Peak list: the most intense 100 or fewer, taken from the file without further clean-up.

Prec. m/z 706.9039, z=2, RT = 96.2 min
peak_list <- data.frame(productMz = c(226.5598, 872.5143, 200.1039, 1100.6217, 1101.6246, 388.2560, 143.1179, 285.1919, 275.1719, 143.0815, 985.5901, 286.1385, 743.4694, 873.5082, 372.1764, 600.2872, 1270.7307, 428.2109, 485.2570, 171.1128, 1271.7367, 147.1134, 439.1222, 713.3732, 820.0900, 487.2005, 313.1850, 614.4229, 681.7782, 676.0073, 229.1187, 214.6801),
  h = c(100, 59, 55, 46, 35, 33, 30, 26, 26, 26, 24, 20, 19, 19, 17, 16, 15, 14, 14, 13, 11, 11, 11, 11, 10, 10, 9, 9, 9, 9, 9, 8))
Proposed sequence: AAGLDIEELIIGAK (confidence 0.99)
Molecular formula: C63H109N15O21; Calculated mass: 1411.7922 Da; Share of listed intensity explained: 71%; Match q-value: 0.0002; From protein: Glucose-6-phosphate isomerase (pgi, A0A1M7T726); Measured neutral mass: 1411.793 Da
Peaks accounted for:
- y1, 147.1134
- y3, 275.1719
- y4, 388.2560
- y6, 614.4229
- y7, 743.4694
- y8, 872.5143
- y9, 985.5901
- y10, 1100.6217
- y12, 1270.7307
- b2, 143.0815
- b3, 200.1039
- b4, 313.1850
- b5, 428.2109
- a4, 285.1919
- int. GL-CO, 143.1179
- int. GL, 171.1128
- int. LD, 229.1187
- int. GLD, 286.1385
- int. IEE, 372.1764
- int. DIEE, 487.2005
- y10 iso1, 1101.6246
- y12 iso1, 1271.7367

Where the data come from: Source species: Fervidobacterium gondwanense DSM 13020. Conditions of this sample: strain: DSM 13020; genome: CP126501. The protein sample was treated with trypsin for digestion. The instrument used was Orbitrap Exploris 480.